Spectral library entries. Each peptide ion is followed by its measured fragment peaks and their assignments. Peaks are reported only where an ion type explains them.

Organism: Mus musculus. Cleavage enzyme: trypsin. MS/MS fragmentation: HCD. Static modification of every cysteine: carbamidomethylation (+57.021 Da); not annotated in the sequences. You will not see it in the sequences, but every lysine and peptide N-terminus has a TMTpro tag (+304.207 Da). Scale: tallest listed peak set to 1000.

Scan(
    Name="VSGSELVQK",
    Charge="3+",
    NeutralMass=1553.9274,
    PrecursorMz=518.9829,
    productMz=[185.16, 213.16, 226.16, 228.13, 281.68, 290.19, 305.21, 339.73, 376.29, 404.28, 451.32, 491.32, 548.34, 561.37, 562.35, 579.38, 607.37, 617.36, 635.37, 661.42, 678.45, 736.42, 746.40, 764.41, 849.50, 859.48, 877.50, 976.56],
    intensity=[28, 15, 19, 28, 74, 35, 40, 17, 11, 71, 402, 29, 57, 66, 250, 577, 11, 77, 91, 10, 157, 59, 46, 1000, 33, 21, 557, 85],
    ion=["internal LV-CO", "internal LV", "y1^2", "internal VQ", "y2-NH3^2", "y2^2", "intact tag", "y3^2", "a1", "b1", "y1", "b2", "b3", "y2-H2O", "y2-NH3", "y2", "a4", "b4-H2O", "b4", "y3-NH3", "y3", "a5", "b5-H2O", "b5", "a6", "b6-H2O", "b6", "b7"]
)
Confidence in the match: 99%

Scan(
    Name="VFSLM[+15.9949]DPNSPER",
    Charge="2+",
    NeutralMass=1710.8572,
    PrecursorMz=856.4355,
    productMz=[175.12, 305.21, 376.29, 384.19, 401.21, 404.28, 488.25, 551.35, 602.29, 638.38, 682.32, 699.34, 751.47, 824.44, 834.51, 949.53, 1013.53, 1097.53, 1244.59, 1308.59],
    intensity=[91, 77, 72, 54, 29, 172, 23, 53, 45, 36, 53, 1000, 40, 842, 22, 324, 179, 21, 84, 36],
    ion=["y1", "intact tag", "a1", "y3-NH3", "y3", "b1", "y4", "b2", "y5", "b3", "y6-NH3", "y6", "b4", "p-CH4SO^2", "b5-CH4SO", "b6-CH4SO", "b6", "y10-CH4SO", "y11-CH4SO", "y11"]
)
Confidence in the match: 99%

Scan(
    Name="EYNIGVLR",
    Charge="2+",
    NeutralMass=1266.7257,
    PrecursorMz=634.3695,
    productMz=[136.08, 158.09, 175.12, 271.18, 288.20, 305.21, 406.26, 427.27, 434.26, 444.29, 557.38, 597.32, 625.36, 654.39, 671.42, 711.36, 796.45, 824.45, 834.48, 881.47, 952.54, 980.54, 1093.62],
    intensity=[51, 115, 1000, 301, 92, 54, 61, 53, 330, 107, 98, 133, 193, 103, 107, 590, 79, 216, 670, 747, 105, 584, 300],
    ion=["Y immonium", "y1-NH3", "y1", "y2-NH3", "y2", "intact tag", "a1", "y4-NH3", "b1", "y4", "y5", "b2", "p-H2O^2", "y6-NH3", "y6", "b3", "a4", "b4", "y7", "b5", "a6", "b6", "b7"]
)
Confidence in the match: 99%

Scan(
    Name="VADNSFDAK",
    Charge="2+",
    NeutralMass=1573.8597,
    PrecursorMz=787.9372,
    productMz=[305.21, 376.29, 404.28, 451.32, 475.32, 522.36, 590.35, 637.38, 676.40, 704.39, 778.93, 779.43, 784.45, 791.42, 853.47, 871.48, 910.49, 920.48, 938.49, 968.50, 985.53, 1036.49, 1053.52, 1100.56, 1124.55, 1171.59],
    intensity=[328, 309, 677, 435, 266, 1000, 640, 290, 47, 187, 170, 186, 198, 228, 55, 214, 85, 49, 132, 38, 544, 78, 937, 207, 261, 571],
    ion=["intact tag", "a1", "b1", "y1", "b2", "y2", "b3", "y3", "a4", "b4", "p-H2O^2", "p-NH3^2", "y4", "b5", "y5-H2O", "y5", "a6", "b6-H2O", "b6", "y6-NH3", "y6", "b7-NH3", "b7", "y7", "b8", "y8"]
)
Confidence in the match: 99%